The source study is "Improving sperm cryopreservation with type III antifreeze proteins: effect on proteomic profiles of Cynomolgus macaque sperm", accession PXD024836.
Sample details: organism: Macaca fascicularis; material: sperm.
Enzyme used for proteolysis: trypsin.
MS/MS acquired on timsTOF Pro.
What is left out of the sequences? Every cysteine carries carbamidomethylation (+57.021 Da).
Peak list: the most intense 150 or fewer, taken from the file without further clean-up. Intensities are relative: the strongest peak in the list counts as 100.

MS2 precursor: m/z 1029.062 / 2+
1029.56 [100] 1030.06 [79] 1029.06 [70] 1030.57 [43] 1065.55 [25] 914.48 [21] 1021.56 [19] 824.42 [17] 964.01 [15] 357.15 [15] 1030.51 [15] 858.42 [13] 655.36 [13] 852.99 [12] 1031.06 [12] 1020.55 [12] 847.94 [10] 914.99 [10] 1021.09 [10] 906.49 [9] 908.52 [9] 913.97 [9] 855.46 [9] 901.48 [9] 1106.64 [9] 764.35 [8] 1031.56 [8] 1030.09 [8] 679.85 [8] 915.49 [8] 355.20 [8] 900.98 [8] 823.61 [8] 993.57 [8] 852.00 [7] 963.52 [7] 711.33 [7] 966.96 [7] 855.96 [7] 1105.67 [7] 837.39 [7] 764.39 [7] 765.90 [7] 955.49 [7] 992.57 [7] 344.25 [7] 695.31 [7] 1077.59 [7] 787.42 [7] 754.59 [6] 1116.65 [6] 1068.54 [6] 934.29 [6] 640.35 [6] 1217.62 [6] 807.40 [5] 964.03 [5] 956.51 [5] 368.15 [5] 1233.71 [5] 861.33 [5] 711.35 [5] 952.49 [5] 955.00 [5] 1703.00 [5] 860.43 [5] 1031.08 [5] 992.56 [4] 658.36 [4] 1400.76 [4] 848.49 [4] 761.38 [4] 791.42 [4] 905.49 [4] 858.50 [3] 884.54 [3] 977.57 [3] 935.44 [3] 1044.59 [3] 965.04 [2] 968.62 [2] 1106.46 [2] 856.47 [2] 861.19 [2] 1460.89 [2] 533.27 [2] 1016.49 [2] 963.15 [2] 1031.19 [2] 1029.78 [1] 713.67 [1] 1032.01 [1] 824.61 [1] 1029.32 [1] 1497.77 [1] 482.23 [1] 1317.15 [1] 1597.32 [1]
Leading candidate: NQNPGSLLQLPHTEALLVL
Confidence in the match: 75%
Close rivals: none close
Measured neutral mass: 2056.109 Da
Labelled peaks: 344.25 (y3), 355.20 (PGSL internal), 357.15 (b3), 368.15 (HTE internal), 711.35 (b7), 807.40 (b8-NH3), 824.42 (b8), 905.49 (b17-NH3++), 913.97 (b17++), 935.44 (b9-NH3), 952.49 (b9), 955.00 (b18-NH3++), 963.52 (b18++), 964.03 (b18++ isotope), 992.57 (y9), 993.57 (y9 isotope), 1020.55 (precursor-NH3++), 1065.55 (b10), 1105.67 (y10), 1233.71 (y11)